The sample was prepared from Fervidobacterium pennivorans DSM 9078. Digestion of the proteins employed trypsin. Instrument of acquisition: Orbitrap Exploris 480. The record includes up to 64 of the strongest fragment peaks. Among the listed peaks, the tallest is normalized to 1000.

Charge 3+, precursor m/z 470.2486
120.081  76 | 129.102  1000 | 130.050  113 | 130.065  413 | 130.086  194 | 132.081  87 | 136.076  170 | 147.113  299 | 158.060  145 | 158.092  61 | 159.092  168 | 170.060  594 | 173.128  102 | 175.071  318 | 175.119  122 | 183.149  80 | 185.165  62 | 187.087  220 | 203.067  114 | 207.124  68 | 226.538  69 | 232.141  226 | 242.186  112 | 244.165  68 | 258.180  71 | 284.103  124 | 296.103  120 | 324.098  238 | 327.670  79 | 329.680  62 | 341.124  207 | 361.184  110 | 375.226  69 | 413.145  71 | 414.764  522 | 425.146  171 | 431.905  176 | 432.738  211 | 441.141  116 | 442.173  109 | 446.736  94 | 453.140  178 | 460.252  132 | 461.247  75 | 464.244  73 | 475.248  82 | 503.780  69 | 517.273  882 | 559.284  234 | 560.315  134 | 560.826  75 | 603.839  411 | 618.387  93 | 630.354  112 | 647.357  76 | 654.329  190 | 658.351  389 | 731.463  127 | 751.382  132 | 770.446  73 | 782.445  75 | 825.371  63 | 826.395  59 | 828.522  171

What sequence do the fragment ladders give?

In neutral form, the 3+ precursor at m/z 470.2486 has a mass of 1407.724 Da.

y ions, from the C-terminus, starting at water plus a proton (19.018):
y1 175.119: +156.101 = R
y2 232.141: +57.022 = G
y3 361.184: +129.043 = E
y4 460.252: +99.068 = V
y5 517.273: +57.021 = G
y6 654.329: +137.056 = H
y7 751.382: +97.053 = P
From the final y ion to the full peptide (MH+): 657.35 = a stretch of undetermined residues

b series, reading in from the N-terminus, initial value a proton (1.007):
b2 203.067: +202.060 = maybe A + M, or D + S; order not shown
b 559.284: +356.217 = a stretch of undetermined residues
b 658.351: +99.067 = V

Sequence with mass gaps: <gap 202.060><gap 356.217>VPHGVEGR.

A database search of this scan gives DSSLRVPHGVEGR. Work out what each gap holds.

DS weighs 202.059, for the gap of 202.060.
SLR weighs 356.217, for the gap of 356.217.
The whole peptide comes to 1407.722 Da, against 1407.724 measured.

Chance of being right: 99%
Fragment assignments: 517.273 y5, 603.839 y11++, 658.351 b6, 175.071 a2, 559.284 b5, 232.141 y2, 654.329 y6, 431.905 y12+++, 751.382 y7, 460.252 y4, 175.119 y1, 203.067 b2, 630.354 a6, 361.184 y3, 446.736 b8++, 475.248 b9++, 327.670 y6++, 647.357 y12++, 464.244 prec-H2O+++, 503.780 y9++, 329.680 b6++, 158.092 y1-NH3